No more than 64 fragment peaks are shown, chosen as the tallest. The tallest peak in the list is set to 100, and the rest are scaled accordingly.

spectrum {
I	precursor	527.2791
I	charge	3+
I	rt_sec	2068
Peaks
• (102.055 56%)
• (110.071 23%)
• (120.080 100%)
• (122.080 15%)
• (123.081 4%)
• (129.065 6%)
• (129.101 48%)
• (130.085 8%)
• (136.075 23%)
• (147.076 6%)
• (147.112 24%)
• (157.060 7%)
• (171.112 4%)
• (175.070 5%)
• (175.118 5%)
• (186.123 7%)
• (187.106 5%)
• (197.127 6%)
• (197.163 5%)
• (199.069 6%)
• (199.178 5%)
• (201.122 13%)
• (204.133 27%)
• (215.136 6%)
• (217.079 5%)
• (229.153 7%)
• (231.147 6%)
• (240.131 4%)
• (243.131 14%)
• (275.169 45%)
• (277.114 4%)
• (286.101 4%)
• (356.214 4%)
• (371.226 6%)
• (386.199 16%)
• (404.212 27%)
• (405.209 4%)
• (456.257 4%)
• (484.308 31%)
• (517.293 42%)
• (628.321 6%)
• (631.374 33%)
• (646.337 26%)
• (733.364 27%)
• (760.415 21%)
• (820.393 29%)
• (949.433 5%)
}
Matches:
- KLELFESSELEAGK | 0.99
Chemical formula: C70H114N16O25
Mass error: +0.9 ppm
Bonds covered: 11 of 13
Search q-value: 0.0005
From protein: protein-N(pi)-phosphohistidine--D-fructose phosphotransferase (VC_1826, Q9KR21)
Observed mass: 1578.815 Da
Fragment annotation: 102.06 immonium E, 120.08 immonium F, 129.07 internal-AG, 129.10 y1-H2O, 130.09 y1-NH3, 147.08 internal-SS-CO, 147.11 y1, 157.06 internal-SS-H2O, 175.07 internal-SS, 186.12 y2-H2O, 187.11 y2-NH3, 199.07 internal-ES-H2O, 204.13 y2, 215.14 internal-LE-CO, 217.08 internal-ES, 243.13 internal-LE, 275.17 y3, 277.11 internal-FE, 356.21 internal-LEL, 371.23 b3, 386.20 y4-H2O, 404.21 y4, 484.31 b4, 517.29 y5, 628.32 y6-H2O, 631.37 b5, 646.34 y6, 733.36 y7, 760.42 b6, 820.39 y8, 949.43 y9

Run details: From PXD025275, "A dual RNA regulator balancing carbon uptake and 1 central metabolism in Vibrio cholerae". The origin of the sample is Vibrio cholerae O1 biovar El Tor str. N16961. Recorded for this sample: material: cell lysate immunoprecipitate; genotype: wild type with SPA-tagged vcdP over-expression plasmid; treatment: anti-FLAG pull-down; medium: LB; time: mid-log phase. Digested with trypsin. The instrument in this experiment was Q Exactive Plus; ions were fragmented by HCD.